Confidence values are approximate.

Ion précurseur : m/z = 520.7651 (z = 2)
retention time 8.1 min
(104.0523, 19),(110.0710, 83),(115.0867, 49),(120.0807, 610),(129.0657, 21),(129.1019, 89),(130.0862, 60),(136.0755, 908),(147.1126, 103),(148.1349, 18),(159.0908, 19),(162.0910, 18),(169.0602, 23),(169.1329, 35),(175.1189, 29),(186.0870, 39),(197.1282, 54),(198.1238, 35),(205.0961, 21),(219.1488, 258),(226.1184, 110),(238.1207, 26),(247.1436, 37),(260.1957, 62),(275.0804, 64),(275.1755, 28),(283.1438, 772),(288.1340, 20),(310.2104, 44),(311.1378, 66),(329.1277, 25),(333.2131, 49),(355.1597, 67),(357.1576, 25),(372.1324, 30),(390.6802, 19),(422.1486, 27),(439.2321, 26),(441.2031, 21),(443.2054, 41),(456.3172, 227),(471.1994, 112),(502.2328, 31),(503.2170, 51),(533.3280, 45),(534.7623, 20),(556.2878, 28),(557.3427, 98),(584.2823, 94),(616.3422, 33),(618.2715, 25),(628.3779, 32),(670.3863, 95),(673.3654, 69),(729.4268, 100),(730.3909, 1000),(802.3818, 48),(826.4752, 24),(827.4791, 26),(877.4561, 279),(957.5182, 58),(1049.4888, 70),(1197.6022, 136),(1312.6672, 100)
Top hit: YFGGC(cam)PVIK, probability 99%
Mods: carbamidomethylation on C5
Chemical formula: C49H73N11O12S
Mass error: -0.4 ppm
Share of listed intensity explained: 67%
Bond coverage: 7 of 8
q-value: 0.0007
Measured neutral mass: 1039.516 Da
Stretches of unproven order: P6-V7
Fragment annotation: [(147.1126, "y(1) +K"), (260.1957, "y(2) +I"), (456.3172, "y(4) +PV"), (616.3422, "y(5) +C(cam)"), (673.3654, "y(6) +G"), (730.3909, "y(7) +G"), (877.4561, "y(8) +F"), (439.2321, "y(8)^2+"), (311.1378, "b(2) +YF"), (129.1019, "y(1)-H2O"), (130.0862, "y(1)-NH3"), (283.1438, "a(2)"), (169.1329, "PV-CO internal"), (197.1282, "PV internal"), (205.0961, "FG internal"), (275.0804, "GGC(cam) internal"), (310.2104, "PVI internal"), (357.1576, "C(cam)PV internal"), (372.1324, "GGC(cam)P internal"), (422.1486, "FGGC(cam) internal"), (120.0807, "immonium F"), (136.0755, "immonium Y")]

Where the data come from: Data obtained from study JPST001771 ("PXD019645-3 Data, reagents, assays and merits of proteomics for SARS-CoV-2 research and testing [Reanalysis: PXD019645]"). Sample conditions: material: cells. Digestion protease: trypsin. For these measurements the instrument was Orbitrap Fusion Lumos.